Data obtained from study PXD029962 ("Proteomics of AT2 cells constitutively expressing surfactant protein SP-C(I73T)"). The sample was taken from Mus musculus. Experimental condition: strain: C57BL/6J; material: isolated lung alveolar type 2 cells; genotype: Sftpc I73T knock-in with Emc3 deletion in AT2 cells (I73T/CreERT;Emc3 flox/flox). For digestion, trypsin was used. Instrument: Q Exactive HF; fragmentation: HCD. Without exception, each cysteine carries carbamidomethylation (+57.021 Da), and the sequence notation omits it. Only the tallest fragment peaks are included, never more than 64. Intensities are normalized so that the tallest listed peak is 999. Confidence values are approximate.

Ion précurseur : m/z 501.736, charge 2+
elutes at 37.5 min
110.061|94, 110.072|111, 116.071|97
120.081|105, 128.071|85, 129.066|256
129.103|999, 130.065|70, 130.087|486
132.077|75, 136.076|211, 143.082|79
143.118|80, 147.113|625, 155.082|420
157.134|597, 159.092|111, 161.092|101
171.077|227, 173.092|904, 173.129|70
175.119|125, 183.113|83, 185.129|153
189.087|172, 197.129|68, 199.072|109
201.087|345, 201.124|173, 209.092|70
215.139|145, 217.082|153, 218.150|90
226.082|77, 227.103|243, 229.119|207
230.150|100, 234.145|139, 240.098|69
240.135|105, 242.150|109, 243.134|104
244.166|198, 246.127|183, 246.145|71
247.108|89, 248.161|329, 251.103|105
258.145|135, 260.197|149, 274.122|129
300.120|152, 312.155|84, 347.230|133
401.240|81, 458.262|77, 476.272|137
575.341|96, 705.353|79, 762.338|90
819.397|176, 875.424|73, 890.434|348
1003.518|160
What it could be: {"EAEEM[Oxidation]HIK": "90%"}
Mods: oxidation on M5
Calculated mass: 1001.4488 Da
Intensity explained: 31%
Bond coverage: 3 of 7
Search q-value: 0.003
Observed mass: 1001.457 Da
Residues whose order the peaks leave open: E1-A2, E3-H6
Ions assigned:
110.061|94 unknown, 110.072|111 imm H, 116.071|97 unknown
120.081|105 unknown, 128.071|85 unknown, 129.066|256 unknown
129.103|999 y_1-H2O, 130.065|70 unknown, 130.087|486 y_1-NH3
132.077|75 unknown, 136.076|211 unknown, 143.082|79 unknown
143.118|80 unknown, 147.113|625 y_1, 155.082|420 unknown
157.134|597 unknown, 159.092|111 unknown, 161.092|101 unknown
171.077|227 unknown, 173.092|904 a_2, 173.129|70 unknown
175.119|125 unknown, 183.113|83 unknown, 185.129|153 unknown
189.087|172 unknown, 197.129|68 unknown, 199.072|109 unknown
201.087|345 b_2, 201.124|173 unknown, 209.092|70 unknown
215.139|145 unknown, 217.082|153 unknown, 218.150|90 unknown
226.082|77 unknown, 227.103|243 unknown, 229.119|207 unknown
230.150|100 unknown, 234.145|139 unknown, 240.098|69 unknown
240.135|105 unknown, 242.150|109 unknown, 243.134|104 unknown
244.166|198 unknown, 246.127|183 unknown, 246.145|71 unknown
247.108|89 unknown, 248.161|329 unknown, 251.103|105 unknown
258.145|135 unknown, 260.197|149 y_2, 274.122|129 unknown
300.120|152 unknown, 312.155|84 unknown, 347.230|133 unknown
401.240|81 unknown, 458.262|77 unknown, 476.272|137 unknown
575.341|96 unknown, 705.353|79 unknown, 762.338|90 unknown
819.397|176 unknown, 875.424|73 unknown, 890.434|348 unknown
1003.518|160 unknown